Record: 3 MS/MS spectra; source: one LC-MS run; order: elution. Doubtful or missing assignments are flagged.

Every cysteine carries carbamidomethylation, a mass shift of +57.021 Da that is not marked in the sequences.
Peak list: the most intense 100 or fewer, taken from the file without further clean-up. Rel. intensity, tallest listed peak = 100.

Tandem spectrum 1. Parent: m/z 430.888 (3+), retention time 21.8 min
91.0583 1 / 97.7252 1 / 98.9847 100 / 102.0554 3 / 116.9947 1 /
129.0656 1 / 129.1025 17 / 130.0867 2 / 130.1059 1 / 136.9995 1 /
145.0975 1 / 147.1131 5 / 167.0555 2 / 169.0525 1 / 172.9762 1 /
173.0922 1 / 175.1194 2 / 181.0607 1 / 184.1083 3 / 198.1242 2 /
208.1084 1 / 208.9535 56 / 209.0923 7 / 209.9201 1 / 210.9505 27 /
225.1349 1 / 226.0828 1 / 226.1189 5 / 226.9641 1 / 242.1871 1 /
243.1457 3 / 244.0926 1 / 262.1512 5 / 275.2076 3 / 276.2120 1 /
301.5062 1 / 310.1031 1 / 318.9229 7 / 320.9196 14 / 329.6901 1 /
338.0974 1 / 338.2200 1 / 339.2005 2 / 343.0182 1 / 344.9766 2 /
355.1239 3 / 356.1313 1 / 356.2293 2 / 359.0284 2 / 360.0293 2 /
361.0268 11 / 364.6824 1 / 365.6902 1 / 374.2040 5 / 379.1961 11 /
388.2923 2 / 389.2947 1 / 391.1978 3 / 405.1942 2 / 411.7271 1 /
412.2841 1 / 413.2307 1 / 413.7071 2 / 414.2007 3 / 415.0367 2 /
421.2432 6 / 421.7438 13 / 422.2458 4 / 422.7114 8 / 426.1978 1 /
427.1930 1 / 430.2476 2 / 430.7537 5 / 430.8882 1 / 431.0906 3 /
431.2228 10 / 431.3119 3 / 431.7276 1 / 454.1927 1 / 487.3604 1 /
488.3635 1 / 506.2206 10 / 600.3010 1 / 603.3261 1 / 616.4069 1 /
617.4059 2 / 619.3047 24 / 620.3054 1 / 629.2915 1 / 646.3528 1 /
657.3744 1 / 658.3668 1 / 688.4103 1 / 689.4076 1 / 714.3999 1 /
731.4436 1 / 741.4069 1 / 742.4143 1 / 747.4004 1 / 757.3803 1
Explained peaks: 102.0554 = imm. E, 129.1025 = y1-H2O, 130.0867 = y1-NH3, 130.1059 = y1-H2O isotope, 147.1131 = y1, 374.2040 = y7^2+, 413.2307 = b3, 430.8882 = p^3+, 747.4004 = y7
Sequence: FKHMGEVIDSK - speculative or NKLQTLSDDEK - speculative
The fragments do not clearly separate these candidates.

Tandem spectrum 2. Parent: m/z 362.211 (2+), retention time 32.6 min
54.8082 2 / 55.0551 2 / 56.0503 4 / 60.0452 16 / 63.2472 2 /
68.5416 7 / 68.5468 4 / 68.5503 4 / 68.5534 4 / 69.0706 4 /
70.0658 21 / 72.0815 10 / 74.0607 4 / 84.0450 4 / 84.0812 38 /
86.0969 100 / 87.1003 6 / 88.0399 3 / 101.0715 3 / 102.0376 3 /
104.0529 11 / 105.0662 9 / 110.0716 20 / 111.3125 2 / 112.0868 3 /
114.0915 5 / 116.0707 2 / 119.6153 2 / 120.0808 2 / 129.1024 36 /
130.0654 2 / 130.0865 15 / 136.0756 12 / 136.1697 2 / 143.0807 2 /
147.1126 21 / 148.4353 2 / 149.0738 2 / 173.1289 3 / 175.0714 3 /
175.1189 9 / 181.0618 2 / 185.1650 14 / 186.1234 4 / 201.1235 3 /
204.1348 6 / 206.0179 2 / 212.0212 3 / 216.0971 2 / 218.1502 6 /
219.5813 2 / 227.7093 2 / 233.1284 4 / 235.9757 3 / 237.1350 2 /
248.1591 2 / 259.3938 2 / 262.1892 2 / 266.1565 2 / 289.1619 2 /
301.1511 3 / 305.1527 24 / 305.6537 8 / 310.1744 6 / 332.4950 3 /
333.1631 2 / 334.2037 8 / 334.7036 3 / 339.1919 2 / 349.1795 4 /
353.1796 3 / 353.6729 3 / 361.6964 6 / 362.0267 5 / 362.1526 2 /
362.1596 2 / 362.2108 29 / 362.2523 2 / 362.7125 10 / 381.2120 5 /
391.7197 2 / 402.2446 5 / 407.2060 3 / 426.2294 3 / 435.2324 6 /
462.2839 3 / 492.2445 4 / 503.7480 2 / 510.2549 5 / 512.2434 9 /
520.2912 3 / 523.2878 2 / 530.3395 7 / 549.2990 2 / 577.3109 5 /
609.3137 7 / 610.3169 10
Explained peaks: no ion series assigned
Sequence: no confident match

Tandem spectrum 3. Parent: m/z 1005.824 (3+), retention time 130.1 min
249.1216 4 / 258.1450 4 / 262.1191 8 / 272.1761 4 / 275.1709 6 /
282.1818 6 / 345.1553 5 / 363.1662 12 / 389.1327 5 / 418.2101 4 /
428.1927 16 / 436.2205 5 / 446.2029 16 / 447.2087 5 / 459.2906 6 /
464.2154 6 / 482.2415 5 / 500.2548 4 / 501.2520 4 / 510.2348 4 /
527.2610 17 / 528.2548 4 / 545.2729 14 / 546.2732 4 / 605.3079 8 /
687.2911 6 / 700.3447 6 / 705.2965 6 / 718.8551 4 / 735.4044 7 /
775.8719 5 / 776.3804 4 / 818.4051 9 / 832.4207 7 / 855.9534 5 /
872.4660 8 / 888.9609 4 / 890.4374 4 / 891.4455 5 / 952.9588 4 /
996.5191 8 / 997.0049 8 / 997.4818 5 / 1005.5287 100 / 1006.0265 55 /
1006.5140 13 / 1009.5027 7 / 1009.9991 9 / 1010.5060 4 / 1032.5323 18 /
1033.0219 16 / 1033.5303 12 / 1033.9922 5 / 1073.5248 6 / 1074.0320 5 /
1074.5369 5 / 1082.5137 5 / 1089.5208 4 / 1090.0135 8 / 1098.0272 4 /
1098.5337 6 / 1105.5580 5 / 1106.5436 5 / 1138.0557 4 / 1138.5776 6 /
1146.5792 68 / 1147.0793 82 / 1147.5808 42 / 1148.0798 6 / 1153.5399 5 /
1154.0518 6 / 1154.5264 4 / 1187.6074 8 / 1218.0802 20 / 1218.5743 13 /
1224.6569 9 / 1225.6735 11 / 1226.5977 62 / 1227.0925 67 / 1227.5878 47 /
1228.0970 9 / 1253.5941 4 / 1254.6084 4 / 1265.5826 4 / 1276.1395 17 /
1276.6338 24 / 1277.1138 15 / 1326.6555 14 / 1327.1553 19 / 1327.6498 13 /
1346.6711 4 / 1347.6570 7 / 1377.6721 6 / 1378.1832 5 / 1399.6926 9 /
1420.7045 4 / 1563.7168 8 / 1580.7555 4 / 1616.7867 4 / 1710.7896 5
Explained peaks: no ion series assigned
Sequence: none found
Part of the spectrum fits: GGFTTVCPMPNTRPVPDSVEHFEALQK [z=3] - 262.1191 = b3, 275.1709 = y2, 363.1662 = b4, 459.2906 = y4, 464.2154 = b5, 735.4044 = y6, 872.4660 = y7, 1187.6074 = y10, 1399.6926 = y12

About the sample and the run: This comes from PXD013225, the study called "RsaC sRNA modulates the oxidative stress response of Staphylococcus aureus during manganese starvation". Taxonomy: Staphylococcus aureus. The sample: material: cytoplasmic proteins; method: label-free nanoLC-MS/MS. The proteins underwent trypsin digestion.